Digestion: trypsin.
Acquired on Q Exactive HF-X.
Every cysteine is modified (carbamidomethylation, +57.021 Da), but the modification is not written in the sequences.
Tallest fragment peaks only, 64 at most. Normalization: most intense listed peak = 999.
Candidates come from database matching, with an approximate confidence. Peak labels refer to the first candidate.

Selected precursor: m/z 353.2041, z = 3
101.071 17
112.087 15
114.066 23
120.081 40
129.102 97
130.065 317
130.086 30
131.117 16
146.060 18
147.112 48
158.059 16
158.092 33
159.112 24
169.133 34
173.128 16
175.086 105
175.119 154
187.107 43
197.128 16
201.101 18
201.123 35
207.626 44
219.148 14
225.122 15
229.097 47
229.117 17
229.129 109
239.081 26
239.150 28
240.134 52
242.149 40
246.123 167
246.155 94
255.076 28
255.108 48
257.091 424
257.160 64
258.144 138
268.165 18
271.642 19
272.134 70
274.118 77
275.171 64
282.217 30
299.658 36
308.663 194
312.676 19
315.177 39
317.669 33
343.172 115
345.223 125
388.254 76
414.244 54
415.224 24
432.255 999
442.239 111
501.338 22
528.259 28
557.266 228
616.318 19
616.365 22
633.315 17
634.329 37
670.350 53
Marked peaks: y1 (147.112), y2 (275.171), y3 (388.254), y4 (501.338), y5 (616.365), y6(3+) (239.150), b2 (272.134), b3 (343.172), b4 (442.239), b5 (557.266), b6 (670.350), y1-H2O (129.102), y1-NH3 (130.086), y2-H2O (257.160), y2-NH3 (258.144), b2-NH3 (255.108), a3 (315.177), a4 (414.244), imm Q (101.071), imm R-NH3 (112.087)
Top candidate: DRAVDLIQK
Match probability: 99%
Molecular formula: C45H80N14O15
Monoisotopic mass: 1056.5928 Da
Precursor mass error: -2.2 ppm
Matched intensity: 27%
Cleavages seen: 7 of 8
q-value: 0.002
Observed mass: 1056.590 Da
Order taken from the database: D1-R2